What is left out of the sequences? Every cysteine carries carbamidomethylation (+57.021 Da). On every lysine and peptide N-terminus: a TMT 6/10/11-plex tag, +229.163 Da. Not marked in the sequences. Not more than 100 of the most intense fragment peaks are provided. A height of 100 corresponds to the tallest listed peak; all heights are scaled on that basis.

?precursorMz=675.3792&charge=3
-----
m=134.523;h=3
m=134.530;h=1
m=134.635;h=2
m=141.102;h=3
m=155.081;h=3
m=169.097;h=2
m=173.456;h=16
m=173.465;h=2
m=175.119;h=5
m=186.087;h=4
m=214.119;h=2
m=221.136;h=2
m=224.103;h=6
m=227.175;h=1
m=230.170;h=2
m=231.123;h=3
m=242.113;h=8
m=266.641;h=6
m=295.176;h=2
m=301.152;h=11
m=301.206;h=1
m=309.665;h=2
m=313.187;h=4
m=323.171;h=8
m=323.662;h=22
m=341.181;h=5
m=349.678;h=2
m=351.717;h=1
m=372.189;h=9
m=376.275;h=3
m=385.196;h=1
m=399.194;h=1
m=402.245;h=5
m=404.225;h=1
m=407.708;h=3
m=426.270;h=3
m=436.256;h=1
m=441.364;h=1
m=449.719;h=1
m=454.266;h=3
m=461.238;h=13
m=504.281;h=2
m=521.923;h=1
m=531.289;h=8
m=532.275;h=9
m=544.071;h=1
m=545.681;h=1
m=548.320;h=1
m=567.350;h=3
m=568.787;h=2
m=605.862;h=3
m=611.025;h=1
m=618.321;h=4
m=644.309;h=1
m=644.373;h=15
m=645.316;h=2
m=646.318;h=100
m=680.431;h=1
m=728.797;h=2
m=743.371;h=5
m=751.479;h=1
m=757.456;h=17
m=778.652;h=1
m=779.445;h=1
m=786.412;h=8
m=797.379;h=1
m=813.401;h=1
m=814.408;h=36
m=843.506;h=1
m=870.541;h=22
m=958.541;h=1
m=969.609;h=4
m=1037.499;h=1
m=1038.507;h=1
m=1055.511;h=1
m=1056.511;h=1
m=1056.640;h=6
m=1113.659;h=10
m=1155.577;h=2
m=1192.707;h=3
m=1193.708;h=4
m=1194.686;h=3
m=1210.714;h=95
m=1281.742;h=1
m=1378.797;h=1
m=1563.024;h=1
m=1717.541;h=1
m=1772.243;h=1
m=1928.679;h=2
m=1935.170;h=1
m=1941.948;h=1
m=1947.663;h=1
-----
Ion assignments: 175.119 (y1); 402.245 (y3); 531.289 (y4); 644.373 (y5); 757.456 (y6); 870.541 (y7); 969.609 (y8); 1056.640 (y9); 1113.659 (y10); 1210.714 (y11); 605.862 (y11++); 1281.742 (y12); 1378.797 (y13); 301.206 (b1); 461.238 (b2); 532.275 (b3); 646.318 (b4); 743.371 (b5); 814.408 (b6); 1055.511 (b9); 1192.707 (y11-H2O); 797.379 (b6-NH3); 1037.499 (b9-H2O); 504.281 (a3); 618.321 (a4); 786.412 (a6); 141.102 (internal PA-CO); 155.081 (internal PG); 169.097 (internal PA); 186.087 (internal AN); 224.103 (internal PGS-H2O); 227.175 (internal IL); 242.113 (internal PGS); 323.171 (internal PAPG); 341.181 (internal PGSV); 454.266 (internal PGSVI); 567.350 (internal PGSVIL); 230.170 (tag ion); 1038.507 (b9-H2O 13C); 1056.511 (b9 13C)
Proposed sequence: ACANPAPGSVILLENLR
Certainty: secure, 99%
Modified residues: only the fixed ones
Elemental formula: C85[13C]4H151N24[15N]O26S
Error: +3.5 ppm
Share of listed intensity explained: 75%
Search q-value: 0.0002
Source protein: Phosphoglycerate kinase 2 (PGK2, P07205)
Taxon: Homo sapiens
Neutral mass: 2023.116 Da

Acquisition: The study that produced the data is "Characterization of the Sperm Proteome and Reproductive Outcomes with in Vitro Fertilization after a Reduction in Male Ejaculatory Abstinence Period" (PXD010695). The specimen is from Homo sapiens. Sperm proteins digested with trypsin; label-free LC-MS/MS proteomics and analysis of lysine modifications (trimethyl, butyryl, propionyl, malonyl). The sample: material: sperm from semen; clinical group: normal. The proteins had been digested by trypsin. For these measurements the instrument was Orbitrap Fusion and fragmentation was done by HCD.